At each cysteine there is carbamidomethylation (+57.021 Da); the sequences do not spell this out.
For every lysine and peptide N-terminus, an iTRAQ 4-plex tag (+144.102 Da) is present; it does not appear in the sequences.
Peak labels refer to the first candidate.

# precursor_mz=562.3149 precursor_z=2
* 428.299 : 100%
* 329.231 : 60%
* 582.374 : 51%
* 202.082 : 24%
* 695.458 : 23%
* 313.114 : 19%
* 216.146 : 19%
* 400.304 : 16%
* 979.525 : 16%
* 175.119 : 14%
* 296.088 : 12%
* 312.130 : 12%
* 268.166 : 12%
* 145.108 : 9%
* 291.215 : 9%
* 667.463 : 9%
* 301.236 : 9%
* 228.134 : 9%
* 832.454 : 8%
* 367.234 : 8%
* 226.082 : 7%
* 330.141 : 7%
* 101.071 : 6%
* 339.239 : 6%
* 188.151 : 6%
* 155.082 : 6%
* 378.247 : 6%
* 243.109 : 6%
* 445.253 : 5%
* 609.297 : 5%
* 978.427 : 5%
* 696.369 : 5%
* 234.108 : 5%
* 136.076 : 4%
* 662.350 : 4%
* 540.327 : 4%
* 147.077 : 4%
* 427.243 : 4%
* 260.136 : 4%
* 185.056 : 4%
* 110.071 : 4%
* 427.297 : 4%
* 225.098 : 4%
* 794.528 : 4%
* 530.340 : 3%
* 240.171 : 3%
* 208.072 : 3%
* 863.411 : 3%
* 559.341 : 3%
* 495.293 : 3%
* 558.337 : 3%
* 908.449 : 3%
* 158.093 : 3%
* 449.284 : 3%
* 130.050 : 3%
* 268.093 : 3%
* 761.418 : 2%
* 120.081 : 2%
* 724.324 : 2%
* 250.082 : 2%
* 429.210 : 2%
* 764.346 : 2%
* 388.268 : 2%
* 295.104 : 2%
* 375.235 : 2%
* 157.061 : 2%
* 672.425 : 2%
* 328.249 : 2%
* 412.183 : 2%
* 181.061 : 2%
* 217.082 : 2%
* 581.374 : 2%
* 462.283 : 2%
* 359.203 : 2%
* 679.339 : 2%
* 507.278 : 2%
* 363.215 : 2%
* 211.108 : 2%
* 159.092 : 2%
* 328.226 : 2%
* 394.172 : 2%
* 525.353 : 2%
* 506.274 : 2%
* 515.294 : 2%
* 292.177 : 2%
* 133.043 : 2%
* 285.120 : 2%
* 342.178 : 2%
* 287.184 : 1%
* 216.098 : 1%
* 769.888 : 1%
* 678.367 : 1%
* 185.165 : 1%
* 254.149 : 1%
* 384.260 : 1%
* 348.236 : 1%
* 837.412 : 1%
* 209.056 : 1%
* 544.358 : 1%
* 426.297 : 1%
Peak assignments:
mz,ion
175.12,y1
145.11,cleaved tag
832.45,y8
662.35,y6
158.09,y1-NH3
761.42,y7
120.08,imm(F)
375.24,y3
462.28,b3
363.22,b2
292.18,b1
Putative peptide: FAVSAESLR, 90%
Mods: only the fixed ones
Intensity explained: 8%
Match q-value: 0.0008
From protein: Cytoplasmic dynein 1 light intermediate chain 2 (Dync1li2, Q6PDL0)
Residues: 121-129
Protein's organism: Mus musculus
Observed mass: 1122.615 Da
Order taken from the database: S4-E6, S7-L8

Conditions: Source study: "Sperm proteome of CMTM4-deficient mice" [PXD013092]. Sample organism: Mus musculus. Sample conditions: material: sperm; itraq mix: Cmtm4 knockout and wild type. The enzyme used for digestion was trypsin. The measurements were made on Q Exactive.